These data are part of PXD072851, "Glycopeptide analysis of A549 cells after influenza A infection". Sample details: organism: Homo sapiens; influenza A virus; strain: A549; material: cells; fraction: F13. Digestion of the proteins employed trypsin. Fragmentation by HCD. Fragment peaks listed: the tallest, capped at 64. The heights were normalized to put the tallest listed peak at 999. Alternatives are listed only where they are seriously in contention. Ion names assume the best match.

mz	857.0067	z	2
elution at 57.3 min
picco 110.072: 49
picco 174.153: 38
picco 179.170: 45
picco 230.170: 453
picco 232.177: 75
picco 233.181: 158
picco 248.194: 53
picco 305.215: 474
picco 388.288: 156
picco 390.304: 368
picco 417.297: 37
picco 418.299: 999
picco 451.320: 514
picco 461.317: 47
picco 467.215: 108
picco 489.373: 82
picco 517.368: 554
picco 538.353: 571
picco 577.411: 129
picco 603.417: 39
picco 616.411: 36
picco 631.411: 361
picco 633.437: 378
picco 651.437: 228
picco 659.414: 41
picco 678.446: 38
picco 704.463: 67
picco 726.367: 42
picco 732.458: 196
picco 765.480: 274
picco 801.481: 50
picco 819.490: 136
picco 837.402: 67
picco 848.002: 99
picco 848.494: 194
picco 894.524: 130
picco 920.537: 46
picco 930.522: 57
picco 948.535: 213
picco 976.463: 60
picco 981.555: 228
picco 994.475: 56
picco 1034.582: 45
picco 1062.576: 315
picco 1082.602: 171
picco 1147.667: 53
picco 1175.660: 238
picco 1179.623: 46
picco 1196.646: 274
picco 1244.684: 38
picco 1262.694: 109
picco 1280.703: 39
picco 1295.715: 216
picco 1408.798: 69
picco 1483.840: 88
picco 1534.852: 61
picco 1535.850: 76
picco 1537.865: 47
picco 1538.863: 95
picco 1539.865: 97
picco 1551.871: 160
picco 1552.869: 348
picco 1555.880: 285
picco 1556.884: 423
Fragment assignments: 451.320 (y1), 538.353 (y2), 651.437 (y3), 765.480 (y4), 894.524 (y5), 981.555 (y6), 1082.602 (y7), 1196.646 (y8), 1295.715 (y9), 418.299 (b1), 517.368 (b2), 631.411 (b3), 732.458 (b4), 819.490 (b5), 948.535 (b6), 1062.576 (b7), 1175.660 (b8), 1262.694 (b9), 1179.623 (y8-NH3), 801.481 (b5-H2O), 930.522 (b6-H2O), 1244.684 (b9-H2O), 390.304 (a1), 489.373 (a2), 603.417 (a3), 704.463 (a4), 920.537 (a6), 1034.582 (a7), 1147.667 (a8), 848.002 (parent-H2O++), 848.494 (parent-NH3++), 305.215 (cleaved tag)
Best hit: (tmtpro)-LVNTSENLSK(tmtpro) (very high)
Modified residues: a TMTpro tag on the N-terminus and a TMTpro tag on K10
Elemental formula: C62[13C]14H131N15[15N]4O24
Monoisotopic mass: 1711.9965 Da
Error: +1.3 ppm
Bond coverage: 9 of 9
From protein: Vesicle transport through interaction with t-SNAREs homolog 1B (VTI1B, Q9UEU0)
Measured neutral mass: 1711.999 Da
Residues the ladder does not order: none